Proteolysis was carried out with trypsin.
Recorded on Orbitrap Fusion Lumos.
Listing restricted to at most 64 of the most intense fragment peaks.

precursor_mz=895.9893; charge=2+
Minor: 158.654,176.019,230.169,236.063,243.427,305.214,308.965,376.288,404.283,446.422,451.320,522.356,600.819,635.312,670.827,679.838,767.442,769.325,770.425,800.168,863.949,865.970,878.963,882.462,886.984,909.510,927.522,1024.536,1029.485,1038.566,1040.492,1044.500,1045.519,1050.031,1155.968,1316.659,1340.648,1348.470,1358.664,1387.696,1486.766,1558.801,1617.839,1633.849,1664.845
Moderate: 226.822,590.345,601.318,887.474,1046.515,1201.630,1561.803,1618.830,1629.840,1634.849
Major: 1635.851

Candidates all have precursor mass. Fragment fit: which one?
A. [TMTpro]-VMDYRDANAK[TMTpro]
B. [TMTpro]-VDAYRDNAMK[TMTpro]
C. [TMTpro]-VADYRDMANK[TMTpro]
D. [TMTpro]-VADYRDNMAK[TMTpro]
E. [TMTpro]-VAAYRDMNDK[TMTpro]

D, namely [TMTpro]-VADYRDNMAK[TMTpro].

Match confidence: 99%
Annotation:
305.214,whole tag
376.288,a1
404.283,b1
451.320,y1
522.356,y2
590.345,b3
601.318,y7^2
635.312,b8^2
670.827,b9^2
767.442,y4
882.462,y5
886.984,parent-18^2
887.474,parent-17^2
909.510,b5
1024.536,b6
1038.566,y6
1201.630,y7
1316.659,y8
1340.648,b9
1387.696,y9